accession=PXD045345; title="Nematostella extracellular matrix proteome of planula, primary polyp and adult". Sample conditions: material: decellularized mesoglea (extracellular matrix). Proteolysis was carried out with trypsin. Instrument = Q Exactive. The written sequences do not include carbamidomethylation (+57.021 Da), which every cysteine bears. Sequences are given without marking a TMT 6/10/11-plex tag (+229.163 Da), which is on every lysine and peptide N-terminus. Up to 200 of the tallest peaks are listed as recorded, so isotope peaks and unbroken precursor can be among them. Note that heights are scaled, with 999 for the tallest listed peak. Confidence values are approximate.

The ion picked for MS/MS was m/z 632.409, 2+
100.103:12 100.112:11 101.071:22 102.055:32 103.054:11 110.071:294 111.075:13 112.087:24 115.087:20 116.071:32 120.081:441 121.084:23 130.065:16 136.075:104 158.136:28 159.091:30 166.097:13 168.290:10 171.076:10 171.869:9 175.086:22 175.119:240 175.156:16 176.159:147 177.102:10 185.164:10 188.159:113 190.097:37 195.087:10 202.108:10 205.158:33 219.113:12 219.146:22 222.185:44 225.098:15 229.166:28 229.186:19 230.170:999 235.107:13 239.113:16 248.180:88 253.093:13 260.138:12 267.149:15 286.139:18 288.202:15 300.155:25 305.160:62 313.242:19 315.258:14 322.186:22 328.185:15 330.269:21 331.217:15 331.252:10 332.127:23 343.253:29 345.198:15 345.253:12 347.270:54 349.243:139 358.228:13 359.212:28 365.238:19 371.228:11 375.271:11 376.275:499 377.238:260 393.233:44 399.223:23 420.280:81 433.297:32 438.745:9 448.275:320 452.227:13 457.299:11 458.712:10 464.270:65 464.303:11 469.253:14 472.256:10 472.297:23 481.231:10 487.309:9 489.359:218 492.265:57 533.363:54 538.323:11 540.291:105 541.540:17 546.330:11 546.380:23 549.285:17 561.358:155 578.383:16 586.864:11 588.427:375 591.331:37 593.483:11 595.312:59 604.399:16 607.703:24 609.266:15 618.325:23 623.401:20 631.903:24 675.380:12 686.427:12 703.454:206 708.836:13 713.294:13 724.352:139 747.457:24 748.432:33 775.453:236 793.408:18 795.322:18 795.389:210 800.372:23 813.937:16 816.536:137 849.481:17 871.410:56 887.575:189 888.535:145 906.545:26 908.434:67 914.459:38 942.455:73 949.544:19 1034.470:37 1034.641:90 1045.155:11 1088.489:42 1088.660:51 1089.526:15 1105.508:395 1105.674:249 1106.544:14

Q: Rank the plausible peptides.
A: FAIDVIK
How sure: almost certain

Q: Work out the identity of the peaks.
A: whole tag at 230.17, y1 at 376.28, imm F at 120.08, y3 at 588.43, b2 at 448.28, b1 at 377.24, b5 at 775.45, y2 at 489.36, y4 at 703.45, y6 at 887.58, b3 at 561.36, b6 at 888.54, a1 at 349.24, y5 at 816.54, a2 at 420.28, a3 at 533.36, internal AID at 300.16, a5 at 747.46, internal AIDV at 399.22, imm F isotope at 121.08, prec-H2O++ at 623.40, internal IDV at 328.19, y4-NH3 at 686.43

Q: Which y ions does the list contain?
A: y1, y2, y3, y4, y5 and y6.

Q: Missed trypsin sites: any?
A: It has none.

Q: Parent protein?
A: Probable ATP-dependent RNA helicase DDX46 (NEMVEDRAFT_v1g164776, A7S034), residues 495 to 501.